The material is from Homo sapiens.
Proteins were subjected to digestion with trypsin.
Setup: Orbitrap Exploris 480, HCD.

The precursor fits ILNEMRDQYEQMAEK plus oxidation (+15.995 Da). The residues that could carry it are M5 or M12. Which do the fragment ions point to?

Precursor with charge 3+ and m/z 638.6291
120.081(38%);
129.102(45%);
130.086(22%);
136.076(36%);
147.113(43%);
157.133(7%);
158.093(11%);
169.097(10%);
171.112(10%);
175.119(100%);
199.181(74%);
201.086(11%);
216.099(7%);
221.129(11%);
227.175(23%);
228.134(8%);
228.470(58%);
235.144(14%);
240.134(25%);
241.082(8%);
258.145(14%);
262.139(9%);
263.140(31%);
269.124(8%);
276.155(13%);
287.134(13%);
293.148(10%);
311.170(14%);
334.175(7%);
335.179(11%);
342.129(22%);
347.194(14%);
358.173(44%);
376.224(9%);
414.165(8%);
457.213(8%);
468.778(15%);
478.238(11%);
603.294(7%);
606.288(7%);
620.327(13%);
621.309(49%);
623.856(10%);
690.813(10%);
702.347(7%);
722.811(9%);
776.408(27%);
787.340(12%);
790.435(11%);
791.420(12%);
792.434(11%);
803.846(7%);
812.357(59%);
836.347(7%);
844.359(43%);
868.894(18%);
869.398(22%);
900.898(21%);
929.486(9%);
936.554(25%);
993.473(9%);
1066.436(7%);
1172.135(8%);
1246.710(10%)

y(4) at 478.238 and y(5) at 606.288: consistent with M5, not with M12. The peptide is ILNEM[Oxidation]RDQYEQMAEK; the site is M5.

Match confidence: highly likely
Fragment matches:
y(1) +K 147.113
y(2) +E 276.155
y(3) +A 347.194
y(4) +M 478.238
y(5) +Q 606.288
y(11)++ 722.811
y(12)++ +E 787.340
y(13)++ +N 844.359
y(14)++ +L 900.898
b(2) +IL 227.175
y(1)-H2O 129.102
y(1)-NH3 130.086
y(2)-H2O 258.145
y(11)-CH4SO++ 690.813
y(13)-CH4SO++ 812.357
y(14)-CH4SO++ 868.894
a(2) 199.181
immonium Y 136.076
y(14)-CH4SO++ iso1 869.398